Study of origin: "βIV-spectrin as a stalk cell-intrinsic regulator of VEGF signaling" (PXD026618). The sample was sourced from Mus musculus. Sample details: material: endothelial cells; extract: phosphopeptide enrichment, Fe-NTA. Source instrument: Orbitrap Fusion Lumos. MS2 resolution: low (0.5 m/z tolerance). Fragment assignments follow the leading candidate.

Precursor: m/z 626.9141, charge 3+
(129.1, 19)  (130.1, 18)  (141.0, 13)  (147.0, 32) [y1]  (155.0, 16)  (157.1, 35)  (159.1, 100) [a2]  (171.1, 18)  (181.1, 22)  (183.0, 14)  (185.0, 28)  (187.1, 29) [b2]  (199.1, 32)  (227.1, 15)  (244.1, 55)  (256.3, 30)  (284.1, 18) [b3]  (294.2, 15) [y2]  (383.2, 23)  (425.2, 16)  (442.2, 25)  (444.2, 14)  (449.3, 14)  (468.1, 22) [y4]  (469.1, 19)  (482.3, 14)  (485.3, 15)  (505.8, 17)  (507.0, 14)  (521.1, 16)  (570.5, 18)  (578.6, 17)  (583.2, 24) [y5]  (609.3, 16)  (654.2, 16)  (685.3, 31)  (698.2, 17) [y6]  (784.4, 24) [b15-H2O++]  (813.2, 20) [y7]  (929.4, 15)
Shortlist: {"SVPTVDS[Phospho]GNEDDDSSFK": "60%", "SVPT[Phospho]VDSGNEDDDSSFK": "35%"}
Protein match: Eukaryotic translation initiation factor 5B (Eif5b, Q05D44) | Residues: 209-225 | Taxon: Mus musculus | Measured neutral mass: 1877.720 Da